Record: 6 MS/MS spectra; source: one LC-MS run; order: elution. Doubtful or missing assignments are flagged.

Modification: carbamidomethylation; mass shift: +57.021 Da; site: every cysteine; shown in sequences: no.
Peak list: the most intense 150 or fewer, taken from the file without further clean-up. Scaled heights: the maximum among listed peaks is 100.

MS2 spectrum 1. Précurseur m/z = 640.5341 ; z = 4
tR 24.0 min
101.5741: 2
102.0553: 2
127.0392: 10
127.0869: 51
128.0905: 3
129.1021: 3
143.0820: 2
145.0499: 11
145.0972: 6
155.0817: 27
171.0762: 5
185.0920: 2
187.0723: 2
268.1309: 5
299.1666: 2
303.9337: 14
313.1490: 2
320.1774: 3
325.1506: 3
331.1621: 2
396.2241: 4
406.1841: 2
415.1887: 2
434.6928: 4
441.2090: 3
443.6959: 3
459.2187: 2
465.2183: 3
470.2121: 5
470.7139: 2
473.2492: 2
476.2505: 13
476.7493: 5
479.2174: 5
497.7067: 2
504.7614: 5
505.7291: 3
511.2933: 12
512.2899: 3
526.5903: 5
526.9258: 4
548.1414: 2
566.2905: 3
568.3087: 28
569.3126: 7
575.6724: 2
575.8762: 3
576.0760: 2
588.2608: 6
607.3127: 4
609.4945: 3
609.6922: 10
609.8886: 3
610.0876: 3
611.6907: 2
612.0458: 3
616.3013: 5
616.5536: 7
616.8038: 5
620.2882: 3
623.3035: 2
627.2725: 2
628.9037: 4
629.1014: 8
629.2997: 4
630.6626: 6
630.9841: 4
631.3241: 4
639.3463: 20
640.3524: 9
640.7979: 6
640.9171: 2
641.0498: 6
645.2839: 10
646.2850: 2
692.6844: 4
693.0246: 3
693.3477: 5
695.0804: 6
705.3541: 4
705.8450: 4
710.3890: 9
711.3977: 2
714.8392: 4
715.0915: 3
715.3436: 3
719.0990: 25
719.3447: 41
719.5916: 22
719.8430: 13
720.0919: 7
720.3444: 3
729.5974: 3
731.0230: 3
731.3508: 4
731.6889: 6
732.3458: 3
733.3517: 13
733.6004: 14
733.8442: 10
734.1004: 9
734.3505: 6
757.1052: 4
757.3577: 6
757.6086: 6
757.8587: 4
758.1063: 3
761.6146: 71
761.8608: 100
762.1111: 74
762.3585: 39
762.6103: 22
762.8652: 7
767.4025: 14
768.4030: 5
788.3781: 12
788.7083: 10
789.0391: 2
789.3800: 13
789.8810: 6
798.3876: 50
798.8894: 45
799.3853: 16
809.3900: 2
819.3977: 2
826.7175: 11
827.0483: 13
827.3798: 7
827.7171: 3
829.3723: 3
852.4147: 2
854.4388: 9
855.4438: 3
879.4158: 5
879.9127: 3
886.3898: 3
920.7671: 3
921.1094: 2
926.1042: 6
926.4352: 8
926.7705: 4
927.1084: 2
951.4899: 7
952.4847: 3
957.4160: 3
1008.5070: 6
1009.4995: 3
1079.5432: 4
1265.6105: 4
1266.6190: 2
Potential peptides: no peptide assigned

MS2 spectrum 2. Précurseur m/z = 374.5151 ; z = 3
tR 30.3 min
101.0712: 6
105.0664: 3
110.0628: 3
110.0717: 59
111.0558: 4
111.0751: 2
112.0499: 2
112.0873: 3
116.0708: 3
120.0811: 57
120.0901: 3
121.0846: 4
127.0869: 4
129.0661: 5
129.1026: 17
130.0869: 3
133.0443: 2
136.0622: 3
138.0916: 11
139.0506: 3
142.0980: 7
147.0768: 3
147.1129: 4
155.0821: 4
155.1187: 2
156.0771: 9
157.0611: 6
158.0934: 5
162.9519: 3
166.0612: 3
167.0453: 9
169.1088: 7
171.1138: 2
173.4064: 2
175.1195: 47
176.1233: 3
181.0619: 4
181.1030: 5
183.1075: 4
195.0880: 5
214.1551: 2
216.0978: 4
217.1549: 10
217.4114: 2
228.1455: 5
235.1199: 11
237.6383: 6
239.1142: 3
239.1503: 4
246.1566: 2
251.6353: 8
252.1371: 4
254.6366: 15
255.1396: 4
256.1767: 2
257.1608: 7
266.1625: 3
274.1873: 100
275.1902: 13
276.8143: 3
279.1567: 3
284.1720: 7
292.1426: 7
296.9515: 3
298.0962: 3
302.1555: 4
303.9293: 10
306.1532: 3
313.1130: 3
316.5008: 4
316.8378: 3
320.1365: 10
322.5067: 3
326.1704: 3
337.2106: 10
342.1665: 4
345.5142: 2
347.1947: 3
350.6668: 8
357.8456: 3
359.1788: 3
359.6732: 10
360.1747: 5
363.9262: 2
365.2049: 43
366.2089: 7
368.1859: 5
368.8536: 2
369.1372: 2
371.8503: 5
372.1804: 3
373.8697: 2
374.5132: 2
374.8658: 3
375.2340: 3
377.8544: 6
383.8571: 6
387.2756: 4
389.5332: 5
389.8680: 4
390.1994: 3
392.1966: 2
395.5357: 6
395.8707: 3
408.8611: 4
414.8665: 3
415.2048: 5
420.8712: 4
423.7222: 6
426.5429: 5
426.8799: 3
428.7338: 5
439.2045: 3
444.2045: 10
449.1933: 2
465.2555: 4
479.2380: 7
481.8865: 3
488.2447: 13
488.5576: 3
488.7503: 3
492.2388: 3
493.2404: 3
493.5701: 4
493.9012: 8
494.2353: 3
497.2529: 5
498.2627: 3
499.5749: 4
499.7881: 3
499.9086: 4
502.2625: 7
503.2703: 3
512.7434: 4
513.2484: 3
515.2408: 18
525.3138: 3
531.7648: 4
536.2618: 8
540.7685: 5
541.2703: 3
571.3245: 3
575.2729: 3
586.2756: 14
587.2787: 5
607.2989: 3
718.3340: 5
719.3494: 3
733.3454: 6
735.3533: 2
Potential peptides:
- PHGPFAACHK [0.99]
Error: -0.1 ppm
Specificity: one end was not made by the enzyme
Peak labels:
- 147.1129: y1
- 284.1720: y2
- 444.2045: y3
- 515.2408: y4
- 586.2756: y5
- 733.3454: y6
- 512.7434: y9++
- 342.1665: y9+++
- 235.1199: b2
- 292.1426: b3
- 536.2618: b5
- 607.2989: b6
- 129.1026: y1-H2O
- 130.0869: y1-NH3
- 266.1625: y2-H2O
- 374.5132: prec+++
- 369.1372: int(ACH)
- 110.0717: imm. H
- 120.0811: imm. F
- 133.0443: imm. C(cam)
- 111.0751: imm. H isotope
- 121.0846: imm. F isotope
- 513.2484: y9++ isotope
- 587.2787: y5 isotope

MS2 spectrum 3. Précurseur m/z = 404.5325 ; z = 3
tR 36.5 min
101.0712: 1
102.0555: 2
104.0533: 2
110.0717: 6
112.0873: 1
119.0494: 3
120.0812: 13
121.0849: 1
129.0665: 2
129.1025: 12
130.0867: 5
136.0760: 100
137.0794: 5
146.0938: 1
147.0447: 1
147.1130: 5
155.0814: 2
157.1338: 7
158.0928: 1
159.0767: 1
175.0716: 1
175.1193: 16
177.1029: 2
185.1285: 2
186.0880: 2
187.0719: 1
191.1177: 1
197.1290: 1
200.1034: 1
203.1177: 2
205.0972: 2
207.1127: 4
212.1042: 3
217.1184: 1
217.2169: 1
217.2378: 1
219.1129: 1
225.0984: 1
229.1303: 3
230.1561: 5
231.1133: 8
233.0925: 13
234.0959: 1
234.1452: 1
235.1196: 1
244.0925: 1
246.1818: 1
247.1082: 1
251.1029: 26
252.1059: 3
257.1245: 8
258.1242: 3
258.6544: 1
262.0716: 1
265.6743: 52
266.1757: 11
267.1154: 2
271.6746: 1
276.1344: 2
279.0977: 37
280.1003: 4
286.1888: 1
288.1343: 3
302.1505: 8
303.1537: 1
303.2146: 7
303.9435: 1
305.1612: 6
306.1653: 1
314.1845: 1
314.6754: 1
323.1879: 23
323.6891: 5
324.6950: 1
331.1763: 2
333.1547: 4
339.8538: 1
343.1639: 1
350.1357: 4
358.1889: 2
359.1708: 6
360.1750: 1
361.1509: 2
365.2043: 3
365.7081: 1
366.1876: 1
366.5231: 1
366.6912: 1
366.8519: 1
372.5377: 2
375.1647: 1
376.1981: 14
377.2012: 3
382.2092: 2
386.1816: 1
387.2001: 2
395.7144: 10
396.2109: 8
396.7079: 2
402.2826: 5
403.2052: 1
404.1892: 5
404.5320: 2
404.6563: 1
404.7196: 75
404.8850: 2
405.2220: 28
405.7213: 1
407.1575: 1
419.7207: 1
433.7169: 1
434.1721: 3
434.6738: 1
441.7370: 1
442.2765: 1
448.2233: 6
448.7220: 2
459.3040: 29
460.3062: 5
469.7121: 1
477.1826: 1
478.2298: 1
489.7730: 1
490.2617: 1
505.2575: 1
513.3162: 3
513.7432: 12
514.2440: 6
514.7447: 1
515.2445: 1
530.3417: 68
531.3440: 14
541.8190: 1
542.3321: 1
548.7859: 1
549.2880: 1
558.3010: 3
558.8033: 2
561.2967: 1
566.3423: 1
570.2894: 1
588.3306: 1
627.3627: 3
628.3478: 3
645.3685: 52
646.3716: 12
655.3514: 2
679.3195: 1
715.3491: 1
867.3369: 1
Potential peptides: no peptide assigned

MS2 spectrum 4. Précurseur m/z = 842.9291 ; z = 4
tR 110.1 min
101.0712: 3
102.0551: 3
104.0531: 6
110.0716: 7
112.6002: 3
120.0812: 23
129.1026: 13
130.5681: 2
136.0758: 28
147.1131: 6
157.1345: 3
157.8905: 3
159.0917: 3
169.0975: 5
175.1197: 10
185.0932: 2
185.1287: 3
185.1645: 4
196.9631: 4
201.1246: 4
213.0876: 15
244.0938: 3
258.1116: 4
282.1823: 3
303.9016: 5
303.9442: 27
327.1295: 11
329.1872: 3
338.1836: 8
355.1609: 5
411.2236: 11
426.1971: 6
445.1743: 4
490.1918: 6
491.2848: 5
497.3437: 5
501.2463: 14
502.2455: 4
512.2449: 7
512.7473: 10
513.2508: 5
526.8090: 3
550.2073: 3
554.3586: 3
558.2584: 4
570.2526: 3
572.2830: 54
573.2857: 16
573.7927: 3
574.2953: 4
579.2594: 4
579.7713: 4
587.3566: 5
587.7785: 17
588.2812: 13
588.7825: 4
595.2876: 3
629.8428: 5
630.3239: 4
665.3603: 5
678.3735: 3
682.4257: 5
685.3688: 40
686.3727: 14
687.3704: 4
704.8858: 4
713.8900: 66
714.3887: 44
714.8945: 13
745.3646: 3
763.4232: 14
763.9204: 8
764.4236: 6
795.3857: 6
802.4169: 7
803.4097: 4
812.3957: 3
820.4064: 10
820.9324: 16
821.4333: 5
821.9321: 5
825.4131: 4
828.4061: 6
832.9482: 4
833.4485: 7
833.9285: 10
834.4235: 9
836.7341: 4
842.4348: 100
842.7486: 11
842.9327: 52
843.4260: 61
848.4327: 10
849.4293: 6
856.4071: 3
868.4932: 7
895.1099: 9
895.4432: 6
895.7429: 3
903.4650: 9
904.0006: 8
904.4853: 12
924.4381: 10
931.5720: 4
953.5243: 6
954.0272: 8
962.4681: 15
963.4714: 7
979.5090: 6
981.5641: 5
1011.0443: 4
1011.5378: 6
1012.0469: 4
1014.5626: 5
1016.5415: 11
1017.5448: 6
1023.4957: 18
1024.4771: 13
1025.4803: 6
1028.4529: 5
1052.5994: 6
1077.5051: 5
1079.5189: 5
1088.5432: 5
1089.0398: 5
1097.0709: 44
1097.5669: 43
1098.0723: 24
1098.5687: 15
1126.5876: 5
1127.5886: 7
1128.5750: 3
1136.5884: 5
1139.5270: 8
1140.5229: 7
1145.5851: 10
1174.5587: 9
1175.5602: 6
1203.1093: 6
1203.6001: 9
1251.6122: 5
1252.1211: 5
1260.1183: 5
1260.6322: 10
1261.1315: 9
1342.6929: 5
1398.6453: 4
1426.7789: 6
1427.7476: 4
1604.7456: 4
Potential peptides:
- KLLAAGQLADALSQFHAAVDGDPDNYIAYYR as its M+2 isotope [0.99]
Peak labels:
- 175.1197: y1
- 338.1836: y2
- 501.2463: y3
- 572.2830: y4
- 685.3688: y5
- 848.4327: y6
- 962.4681: y7
- 1077.5051: y8
- 1174.5587: y9
- 587.7785: y9++
- 895.7429: y24+++
- 497.3437: b5
- 554.3586: b6
- 682.4257: b7
- 981.5641: b10
- 491.2848: b10++
- 1052.5994: b11
- 526.8090: b11++
- 832.9482: b16++
- 868.4932: b17++
- 904.0006: b18++
- 953.5243: b19++
- 1011.0443: b20++
- 1097.0709: b22++
- 1145.5851: b23++
- 1203.1093: b24++
- 802.4169: b24+++
- 1260.1183: b25++
- 579.2594: y9-NH3++
- 1398.6453: y25-NH3++
- 1088.5432: b22-NH3++
- 1136.5884: b23-H2O++
- 1251.6122: b25-NH3++
- 157.1345: int(LA-CO)
- 185.0932: int(DP-CO)
- 185.1287: int(LA)
- 201.1246: int(LS)
- 213.0876: int(DP)
- 327.1295: int(PDN)
- 490.1918: int(PDNY)
- 101.0712: imm. Q
- 110.0716: imm. H
- 120.0812: imm. F
- 136.0758: imm. Y
- 502.2455: y3 isotope
- 573.2857: y4 isotope
- 588.2812: y9++ isotope
- 588.7825: y9++ 2nd isotope
- 686.3727: y5 isotope
- 687.3704: y5 2nd isotope
- 833.4485: b16++ isotope
- 849.4293: y6 isotope
- 954.0272: b19++ isotope
- 963.4714: y7 isotope
- 1011.5378: b20++ isotope
- 1012.0469: b20++ 2nd isotope
- 1089.0398: b22-NH3++ isotope
- 1097.5669: b22++ isotope
- 1098.0723: b22++ 2nd isotope
- 1098.5687: b22++ 3rd isotope
- 1175.5602: y9 isotope
- 1252.1211: b25-NH3++ isotope

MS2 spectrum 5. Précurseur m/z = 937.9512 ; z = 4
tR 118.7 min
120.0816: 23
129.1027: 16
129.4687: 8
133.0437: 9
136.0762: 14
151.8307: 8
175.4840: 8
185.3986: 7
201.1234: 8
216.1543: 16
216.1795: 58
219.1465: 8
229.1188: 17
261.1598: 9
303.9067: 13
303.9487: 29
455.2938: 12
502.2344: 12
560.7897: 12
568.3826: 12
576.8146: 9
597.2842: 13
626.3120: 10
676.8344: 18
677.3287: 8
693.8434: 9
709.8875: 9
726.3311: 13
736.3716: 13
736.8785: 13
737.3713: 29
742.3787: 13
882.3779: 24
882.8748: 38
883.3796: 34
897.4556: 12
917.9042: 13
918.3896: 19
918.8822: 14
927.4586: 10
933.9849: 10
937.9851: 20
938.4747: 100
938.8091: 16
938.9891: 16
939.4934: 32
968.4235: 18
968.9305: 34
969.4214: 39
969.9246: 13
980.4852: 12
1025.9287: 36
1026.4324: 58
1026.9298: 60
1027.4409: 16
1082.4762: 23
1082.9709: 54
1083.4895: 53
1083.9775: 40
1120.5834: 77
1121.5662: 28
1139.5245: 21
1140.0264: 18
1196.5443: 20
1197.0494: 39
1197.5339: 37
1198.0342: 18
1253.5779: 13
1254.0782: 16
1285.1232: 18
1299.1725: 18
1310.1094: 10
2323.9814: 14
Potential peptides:
- KQVVIDGETCLLDILDTAGQEEYSAMRDQYMR as its M+1 isotope [0.85]
Peak labels:
- 597.2842: y4
- 882.3779: y14++
- 917.9042: y15++
- 968.4235: y16++
- 1025.9287: y17++
- 1082.4762: y18++
- 1196.5443: y20++
- 455.2938: b4
- 568.3826: b5
- 736.3716: b13++
- 1139.5245: y9-H2O
- 219.1465: b4-H2O++
- 133.0437: imm. C(cam)
- 136.0762: imm. Y
- 736.8785: b13++ isotope
- 882.8748: y14++ isotope
- 883.3796: y14++ 2nd isotope
- 968.9305: y16++ isotope
- 1026.4324: y17++ isotope
- 1026.9298: y17++ 2nd isotope
- 1082.9709: y18++ isotope
- 1197.0494: y20++ isotope

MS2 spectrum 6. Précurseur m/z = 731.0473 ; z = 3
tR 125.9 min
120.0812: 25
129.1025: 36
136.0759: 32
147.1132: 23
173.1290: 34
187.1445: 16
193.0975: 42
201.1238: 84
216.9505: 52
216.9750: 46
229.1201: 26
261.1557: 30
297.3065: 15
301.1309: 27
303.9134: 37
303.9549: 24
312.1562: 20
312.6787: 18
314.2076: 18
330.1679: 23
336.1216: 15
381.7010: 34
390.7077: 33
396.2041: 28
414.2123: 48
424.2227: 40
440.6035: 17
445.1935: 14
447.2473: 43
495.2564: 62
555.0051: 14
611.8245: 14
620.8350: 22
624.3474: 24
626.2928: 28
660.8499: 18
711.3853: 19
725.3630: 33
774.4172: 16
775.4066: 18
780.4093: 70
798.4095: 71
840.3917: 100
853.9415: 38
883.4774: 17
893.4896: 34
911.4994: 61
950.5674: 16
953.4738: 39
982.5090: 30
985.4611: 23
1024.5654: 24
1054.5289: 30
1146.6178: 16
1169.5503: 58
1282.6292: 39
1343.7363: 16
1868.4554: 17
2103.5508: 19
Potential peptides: no reliable match

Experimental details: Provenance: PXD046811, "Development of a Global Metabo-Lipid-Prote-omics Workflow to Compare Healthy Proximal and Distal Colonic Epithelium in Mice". The specimen is from Mus musculus. Conditions of this sample: genotype: wild type; health: healthy. Peptides were generated by digestion with trypsin. Mass spectrometer: Q Exactive HF-X. Fragmentation method: HCD.